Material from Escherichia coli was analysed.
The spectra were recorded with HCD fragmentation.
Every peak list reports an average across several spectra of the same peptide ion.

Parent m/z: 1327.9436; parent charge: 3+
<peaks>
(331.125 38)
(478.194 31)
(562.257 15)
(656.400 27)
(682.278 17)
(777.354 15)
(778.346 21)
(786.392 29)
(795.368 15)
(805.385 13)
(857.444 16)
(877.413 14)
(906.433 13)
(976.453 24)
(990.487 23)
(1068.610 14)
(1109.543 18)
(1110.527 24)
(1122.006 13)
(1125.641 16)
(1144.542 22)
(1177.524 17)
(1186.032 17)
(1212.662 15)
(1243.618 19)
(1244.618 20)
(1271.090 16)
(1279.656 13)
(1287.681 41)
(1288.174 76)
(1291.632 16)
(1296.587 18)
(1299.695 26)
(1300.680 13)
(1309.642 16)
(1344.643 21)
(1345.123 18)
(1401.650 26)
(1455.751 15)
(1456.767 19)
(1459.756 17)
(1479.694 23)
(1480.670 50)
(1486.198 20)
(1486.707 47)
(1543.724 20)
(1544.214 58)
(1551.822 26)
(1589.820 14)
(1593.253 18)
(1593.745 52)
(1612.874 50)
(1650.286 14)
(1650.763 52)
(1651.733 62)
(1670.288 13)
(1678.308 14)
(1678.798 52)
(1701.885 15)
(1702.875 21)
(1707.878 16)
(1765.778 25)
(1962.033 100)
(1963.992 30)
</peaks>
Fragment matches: 562.257 y5, 805.385 y8, 906.433 y9, 1110.527 y11, 1296.587 y13, 1480.670 y15, 1651.733 y17, 976.453 y20^2+, 1122.006 y22^2+, 1186.032 y23^2+, 1271.090 y25^2+, 1344.643 y26^2+, 1650.763 y32^2+, 331.125 b3, 478.194 b4, 682.278 b6, 795.368 b7, 1177.524 y23-NH3^2+, 1670.288 y33-H2O^2+, 777.354 b7-H2O, 778.346 b7-NH3, 877.413 b8-NH3, 1593.745 b15-H2O, 1345.123 y26^2+ iso1
Call: NTDFFGLVDGLN(+0.98)FAVQYQGKN(+0.98)GNPSGEGFTSGVTNN(+0.98)GR
Match confidence: tentative, 40%
Not ruled out: N(+0.98)TDFFGLVDGLNFAVQYQGKN(+0.98)GNPSGEGFTSGVTNN(+0.98)GR [speculative, 25%]; NTDFFGLVDGLN(+0.98)FAVQYQGKN(+0.98)GNPSGEGFTSGVTN(+0.98)NGR [speculative, 15%]; N(+0.98)TDFFGLVDGLNFAVQYQGKN(+0.98)GNPSGEGFTSGVTN(+0.98)NGR [speculative, 10%]
These differ only in where the modification sits.
From protein: Outer membrane porin C (ompC, P06996); Protein positions: 154-191